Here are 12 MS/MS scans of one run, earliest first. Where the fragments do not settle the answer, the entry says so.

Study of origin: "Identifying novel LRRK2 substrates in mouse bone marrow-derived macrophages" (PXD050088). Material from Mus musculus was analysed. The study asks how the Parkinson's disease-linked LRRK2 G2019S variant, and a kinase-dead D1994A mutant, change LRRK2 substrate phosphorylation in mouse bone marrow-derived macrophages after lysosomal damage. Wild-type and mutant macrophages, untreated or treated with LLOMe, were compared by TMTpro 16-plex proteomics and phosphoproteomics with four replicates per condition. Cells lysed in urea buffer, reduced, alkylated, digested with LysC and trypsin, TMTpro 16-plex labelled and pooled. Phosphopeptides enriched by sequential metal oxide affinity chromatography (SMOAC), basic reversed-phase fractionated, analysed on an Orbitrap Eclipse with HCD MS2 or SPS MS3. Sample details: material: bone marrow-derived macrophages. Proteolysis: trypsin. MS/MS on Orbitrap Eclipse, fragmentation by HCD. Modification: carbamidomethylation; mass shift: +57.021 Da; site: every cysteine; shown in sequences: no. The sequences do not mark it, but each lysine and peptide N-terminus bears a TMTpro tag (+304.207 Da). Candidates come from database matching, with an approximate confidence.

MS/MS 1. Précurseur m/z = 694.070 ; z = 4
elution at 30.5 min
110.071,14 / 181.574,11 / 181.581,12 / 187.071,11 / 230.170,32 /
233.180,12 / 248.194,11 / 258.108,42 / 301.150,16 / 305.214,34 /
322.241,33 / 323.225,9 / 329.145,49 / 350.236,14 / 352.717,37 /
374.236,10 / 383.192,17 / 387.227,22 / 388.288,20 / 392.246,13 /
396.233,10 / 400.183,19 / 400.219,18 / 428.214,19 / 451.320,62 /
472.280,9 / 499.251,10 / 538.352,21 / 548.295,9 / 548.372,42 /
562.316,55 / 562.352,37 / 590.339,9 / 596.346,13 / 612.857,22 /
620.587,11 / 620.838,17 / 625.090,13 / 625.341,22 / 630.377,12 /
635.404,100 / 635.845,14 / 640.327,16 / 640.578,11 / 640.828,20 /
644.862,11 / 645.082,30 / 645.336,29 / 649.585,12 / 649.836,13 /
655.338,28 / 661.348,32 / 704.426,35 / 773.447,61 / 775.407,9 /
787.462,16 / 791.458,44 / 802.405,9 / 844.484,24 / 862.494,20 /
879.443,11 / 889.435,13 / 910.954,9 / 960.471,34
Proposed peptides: unknown

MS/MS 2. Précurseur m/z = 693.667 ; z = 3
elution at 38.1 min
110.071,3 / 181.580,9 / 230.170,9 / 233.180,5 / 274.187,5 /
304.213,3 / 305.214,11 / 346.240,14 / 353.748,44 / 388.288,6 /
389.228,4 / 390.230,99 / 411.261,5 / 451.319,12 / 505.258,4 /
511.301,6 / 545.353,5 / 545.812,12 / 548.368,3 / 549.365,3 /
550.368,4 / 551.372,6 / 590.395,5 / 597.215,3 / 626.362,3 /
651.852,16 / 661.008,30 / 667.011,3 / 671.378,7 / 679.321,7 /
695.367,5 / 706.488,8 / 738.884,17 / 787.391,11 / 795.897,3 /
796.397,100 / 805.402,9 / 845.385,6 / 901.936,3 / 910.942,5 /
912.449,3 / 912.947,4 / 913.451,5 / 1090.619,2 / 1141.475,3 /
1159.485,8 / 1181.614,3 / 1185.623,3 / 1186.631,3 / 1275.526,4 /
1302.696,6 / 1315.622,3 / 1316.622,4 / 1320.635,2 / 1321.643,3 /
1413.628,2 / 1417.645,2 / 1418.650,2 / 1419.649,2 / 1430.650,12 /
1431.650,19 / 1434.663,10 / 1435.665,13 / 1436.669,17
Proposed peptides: no reliable match

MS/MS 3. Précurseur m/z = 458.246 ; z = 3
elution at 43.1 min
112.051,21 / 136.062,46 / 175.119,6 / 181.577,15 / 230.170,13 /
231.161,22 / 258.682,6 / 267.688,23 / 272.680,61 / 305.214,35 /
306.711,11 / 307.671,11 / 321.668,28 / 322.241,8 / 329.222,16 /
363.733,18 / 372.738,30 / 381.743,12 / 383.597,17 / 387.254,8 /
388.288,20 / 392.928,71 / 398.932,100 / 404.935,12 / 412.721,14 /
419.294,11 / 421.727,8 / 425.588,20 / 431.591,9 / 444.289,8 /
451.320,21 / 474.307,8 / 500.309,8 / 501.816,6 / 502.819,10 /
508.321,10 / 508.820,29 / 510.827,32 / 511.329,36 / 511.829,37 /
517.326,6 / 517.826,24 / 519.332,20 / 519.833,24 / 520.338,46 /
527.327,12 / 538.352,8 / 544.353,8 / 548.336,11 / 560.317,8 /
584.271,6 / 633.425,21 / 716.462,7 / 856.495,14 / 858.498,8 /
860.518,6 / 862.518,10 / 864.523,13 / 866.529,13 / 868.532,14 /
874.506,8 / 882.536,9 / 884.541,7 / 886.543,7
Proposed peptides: no reliable match

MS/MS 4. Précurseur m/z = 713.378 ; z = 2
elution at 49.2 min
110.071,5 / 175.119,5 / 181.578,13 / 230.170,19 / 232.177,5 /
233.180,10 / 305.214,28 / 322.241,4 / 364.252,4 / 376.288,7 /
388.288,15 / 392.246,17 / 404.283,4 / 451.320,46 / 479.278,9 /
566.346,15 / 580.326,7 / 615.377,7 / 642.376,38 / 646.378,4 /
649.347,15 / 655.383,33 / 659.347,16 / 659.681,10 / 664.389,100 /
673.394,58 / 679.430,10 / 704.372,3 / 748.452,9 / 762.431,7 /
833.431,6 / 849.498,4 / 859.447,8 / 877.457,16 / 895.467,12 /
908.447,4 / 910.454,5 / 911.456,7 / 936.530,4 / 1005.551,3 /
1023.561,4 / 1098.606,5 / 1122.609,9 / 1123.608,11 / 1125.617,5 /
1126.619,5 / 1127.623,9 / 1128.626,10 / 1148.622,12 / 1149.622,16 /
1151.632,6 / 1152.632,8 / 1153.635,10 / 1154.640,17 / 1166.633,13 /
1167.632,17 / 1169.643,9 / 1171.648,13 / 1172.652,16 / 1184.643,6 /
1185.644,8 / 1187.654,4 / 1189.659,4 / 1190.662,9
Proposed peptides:
1. SSTS[Phospho]IDK (very likely)
Modifications: phosphorylation on S4
Monoisotopic mass: 1424.7409 Da
Bond coverage: 6 of 6
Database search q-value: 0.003
Matched peaks:
  305.21 intact tag
  364.25 a1
  392.25 b1
  451.32 y1
  479.28 b2
  566.35 y2
  580.33 b3
  649.35 b4-H3PO4
  664.39 parent-H3PO4(2+)
  679.43 y3
  704.37 parent-H2O(2+)
  748.45 y4-H3PO4
  762.43 b5-H3PO4
  849.50 y5-H3PO4
  877.46 b6-H3PO4
  936.53 y6-H3PO4

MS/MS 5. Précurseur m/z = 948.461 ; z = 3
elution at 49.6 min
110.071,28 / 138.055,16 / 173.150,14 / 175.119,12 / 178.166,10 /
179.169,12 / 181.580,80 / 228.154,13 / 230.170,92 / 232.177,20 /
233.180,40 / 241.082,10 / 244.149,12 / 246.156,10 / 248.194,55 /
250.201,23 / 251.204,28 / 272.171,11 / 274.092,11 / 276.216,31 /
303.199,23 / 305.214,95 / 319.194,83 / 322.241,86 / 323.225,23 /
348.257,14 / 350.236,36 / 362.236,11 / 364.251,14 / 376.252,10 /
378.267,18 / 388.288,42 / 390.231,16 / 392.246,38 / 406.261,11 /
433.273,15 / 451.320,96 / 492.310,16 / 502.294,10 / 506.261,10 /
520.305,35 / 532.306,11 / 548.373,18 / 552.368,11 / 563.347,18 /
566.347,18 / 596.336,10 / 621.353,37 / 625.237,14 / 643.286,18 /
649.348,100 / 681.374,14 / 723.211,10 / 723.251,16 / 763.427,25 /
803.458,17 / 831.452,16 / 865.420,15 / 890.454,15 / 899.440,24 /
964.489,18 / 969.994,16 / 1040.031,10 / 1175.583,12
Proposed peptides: no reliable match

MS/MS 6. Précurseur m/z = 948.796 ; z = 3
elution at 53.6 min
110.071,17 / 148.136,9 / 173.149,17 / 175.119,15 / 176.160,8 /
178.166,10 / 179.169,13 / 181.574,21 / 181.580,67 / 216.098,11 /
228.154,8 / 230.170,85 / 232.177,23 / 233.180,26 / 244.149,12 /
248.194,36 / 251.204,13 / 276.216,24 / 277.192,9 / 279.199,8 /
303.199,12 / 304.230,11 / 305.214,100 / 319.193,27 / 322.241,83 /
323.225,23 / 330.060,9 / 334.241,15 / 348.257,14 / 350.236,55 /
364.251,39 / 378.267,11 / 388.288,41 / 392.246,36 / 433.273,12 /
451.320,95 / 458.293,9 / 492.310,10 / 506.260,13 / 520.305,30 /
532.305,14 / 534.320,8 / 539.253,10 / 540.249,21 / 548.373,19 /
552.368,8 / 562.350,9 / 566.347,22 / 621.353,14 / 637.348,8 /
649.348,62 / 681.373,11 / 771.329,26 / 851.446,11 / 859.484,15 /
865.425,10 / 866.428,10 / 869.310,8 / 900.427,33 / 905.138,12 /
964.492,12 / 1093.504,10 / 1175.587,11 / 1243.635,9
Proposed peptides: not identified

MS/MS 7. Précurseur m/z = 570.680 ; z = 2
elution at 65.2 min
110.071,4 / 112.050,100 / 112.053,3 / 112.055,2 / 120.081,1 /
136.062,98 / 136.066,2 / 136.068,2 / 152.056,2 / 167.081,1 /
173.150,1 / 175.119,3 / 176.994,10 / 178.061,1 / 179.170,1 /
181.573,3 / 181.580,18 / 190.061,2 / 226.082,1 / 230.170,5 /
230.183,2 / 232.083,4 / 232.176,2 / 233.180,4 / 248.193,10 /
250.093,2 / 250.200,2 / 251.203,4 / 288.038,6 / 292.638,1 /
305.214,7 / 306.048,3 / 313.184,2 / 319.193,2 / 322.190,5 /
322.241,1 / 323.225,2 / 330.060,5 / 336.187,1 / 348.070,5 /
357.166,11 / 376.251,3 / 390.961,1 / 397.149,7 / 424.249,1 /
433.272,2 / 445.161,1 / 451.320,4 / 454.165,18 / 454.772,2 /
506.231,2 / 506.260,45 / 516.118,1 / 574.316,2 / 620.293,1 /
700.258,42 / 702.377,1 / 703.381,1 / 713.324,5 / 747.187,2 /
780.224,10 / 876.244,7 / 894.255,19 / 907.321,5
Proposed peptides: unknown

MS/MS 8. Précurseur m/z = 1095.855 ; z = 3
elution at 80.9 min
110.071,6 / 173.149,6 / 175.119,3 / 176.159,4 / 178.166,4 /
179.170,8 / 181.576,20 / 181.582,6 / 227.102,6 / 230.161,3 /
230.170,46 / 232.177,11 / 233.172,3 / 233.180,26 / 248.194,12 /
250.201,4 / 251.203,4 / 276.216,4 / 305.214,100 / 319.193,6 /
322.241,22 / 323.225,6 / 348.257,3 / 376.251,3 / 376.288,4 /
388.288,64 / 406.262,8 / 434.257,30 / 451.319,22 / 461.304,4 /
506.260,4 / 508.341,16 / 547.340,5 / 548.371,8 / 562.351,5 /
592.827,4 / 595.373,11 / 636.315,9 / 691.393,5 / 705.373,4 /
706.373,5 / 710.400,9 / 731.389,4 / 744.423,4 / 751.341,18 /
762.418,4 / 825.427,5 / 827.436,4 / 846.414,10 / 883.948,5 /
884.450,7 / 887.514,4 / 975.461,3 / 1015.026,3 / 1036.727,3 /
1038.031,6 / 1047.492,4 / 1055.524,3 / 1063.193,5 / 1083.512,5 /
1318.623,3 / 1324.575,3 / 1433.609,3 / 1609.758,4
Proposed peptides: not identified

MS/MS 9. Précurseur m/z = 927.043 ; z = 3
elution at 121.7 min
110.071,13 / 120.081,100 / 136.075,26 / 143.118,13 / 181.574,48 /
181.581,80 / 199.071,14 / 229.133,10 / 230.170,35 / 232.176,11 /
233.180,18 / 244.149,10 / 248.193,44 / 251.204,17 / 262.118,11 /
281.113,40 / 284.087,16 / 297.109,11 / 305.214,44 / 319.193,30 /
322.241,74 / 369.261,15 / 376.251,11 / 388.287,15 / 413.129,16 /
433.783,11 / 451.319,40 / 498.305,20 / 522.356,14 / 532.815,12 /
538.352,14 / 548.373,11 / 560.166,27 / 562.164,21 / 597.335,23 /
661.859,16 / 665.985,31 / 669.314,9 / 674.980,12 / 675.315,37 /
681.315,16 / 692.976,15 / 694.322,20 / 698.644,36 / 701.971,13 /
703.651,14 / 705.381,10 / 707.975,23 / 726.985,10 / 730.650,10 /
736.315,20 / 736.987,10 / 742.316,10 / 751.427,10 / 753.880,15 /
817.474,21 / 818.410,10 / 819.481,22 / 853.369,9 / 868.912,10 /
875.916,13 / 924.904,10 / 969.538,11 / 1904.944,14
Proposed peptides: unidentified

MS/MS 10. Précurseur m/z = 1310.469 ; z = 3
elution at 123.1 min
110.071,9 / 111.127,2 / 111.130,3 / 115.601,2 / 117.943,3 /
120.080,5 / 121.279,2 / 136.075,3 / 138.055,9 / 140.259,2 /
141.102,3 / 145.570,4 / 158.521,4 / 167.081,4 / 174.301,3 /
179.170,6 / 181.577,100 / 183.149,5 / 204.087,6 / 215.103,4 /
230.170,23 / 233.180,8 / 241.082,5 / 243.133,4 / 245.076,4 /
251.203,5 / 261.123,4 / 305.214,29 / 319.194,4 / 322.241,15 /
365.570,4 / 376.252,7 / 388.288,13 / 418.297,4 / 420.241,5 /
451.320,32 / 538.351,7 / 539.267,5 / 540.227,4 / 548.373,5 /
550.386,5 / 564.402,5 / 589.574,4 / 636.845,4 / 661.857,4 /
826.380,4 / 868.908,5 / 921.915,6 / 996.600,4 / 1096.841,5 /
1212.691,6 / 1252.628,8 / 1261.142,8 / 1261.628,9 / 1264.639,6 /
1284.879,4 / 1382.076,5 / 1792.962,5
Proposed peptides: not identified

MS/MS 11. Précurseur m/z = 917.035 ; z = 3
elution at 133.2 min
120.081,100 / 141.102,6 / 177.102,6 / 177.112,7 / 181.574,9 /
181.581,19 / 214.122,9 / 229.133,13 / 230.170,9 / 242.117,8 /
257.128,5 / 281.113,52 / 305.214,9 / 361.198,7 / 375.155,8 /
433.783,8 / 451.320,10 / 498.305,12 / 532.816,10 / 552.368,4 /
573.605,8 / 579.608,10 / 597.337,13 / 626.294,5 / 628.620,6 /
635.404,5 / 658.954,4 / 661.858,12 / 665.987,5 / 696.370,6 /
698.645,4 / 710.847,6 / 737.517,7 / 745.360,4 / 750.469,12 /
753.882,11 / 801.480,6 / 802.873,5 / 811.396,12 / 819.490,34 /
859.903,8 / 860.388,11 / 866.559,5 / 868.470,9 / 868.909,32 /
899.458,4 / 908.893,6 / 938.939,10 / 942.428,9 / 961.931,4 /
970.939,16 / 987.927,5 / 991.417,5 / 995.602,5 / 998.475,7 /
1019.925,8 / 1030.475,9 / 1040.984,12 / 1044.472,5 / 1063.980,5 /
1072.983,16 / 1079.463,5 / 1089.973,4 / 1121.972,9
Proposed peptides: unassigned

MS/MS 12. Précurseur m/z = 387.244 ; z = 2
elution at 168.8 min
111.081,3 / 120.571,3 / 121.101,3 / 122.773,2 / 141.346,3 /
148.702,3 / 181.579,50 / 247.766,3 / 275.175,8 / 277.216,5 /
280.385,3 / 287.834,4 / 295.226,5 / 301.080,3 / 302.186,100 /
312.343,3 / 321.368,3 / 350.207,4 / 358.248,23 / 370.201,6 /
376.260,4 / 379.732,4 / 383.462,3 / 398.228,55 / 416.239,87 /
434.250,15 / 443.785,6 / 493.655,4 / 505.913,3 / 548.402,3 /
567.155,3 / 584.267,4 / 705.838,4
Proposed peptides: no peptide assigned